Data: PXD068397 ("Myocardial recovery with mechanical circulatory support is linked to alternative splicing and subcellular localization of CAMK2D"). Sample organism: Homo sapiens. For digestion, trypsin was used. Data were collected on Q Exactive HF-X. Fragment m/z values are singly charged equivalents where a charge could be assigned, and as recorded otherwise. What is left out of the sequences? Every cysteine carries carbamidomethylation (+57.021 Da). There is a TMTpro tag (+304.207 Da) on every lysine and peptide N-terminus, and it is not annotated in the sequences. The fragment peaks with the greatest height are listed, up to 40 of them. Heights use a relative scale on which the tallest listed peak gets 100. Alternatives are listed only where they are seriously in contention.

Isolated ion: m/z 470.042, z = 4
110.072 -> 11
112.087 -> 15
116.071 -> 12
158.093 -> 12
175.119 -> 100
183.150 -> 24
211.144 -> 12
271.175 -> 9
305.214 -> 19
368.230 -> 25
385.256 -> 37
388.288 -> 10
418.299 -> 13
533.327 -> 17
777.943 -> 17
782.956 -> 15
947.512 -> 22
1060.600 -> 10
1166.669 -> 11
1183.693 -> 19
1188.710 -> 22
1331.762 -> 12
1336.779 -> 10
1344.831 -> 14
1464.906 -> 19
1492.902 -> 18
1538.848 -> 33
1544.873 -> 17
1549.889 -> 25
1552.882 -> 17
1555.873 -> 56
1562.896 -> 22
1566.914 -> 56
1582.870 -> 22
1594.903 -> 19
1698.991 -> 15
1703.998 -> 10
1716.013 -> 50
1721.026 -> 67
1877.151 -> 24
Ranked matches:
1. LDREEIKPIR (high)
Calculated monoisotopic mass: 1876.1391 Da
Share of listed intensity explained: 38%
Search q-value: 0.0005
Source protein: Carnitine O-palmitoyltransferase 1, liver isoform (CPT1A, P50416)
Protein's organism: Homo sapiens
Neutral mass: 1876.139 Da
Ions assigned:
m/z 112.087: R-NH3 immonium
m/z 158.093: y1-NH3
m/z 175.119: y1
m/z 271.175: y2-NH3
m/z 305.214: whole tag
m/z 368.230: y3-NH3
m/z 385.256: y3
m/z 418.299: b1
m/z 533.327: b2
m/z 947.512: b5
m/z 1060.600: b6
m/z 1344.831: y8
m/z 1464.906: a7
m/z 1492.902: b7
m/z 1877.151: prec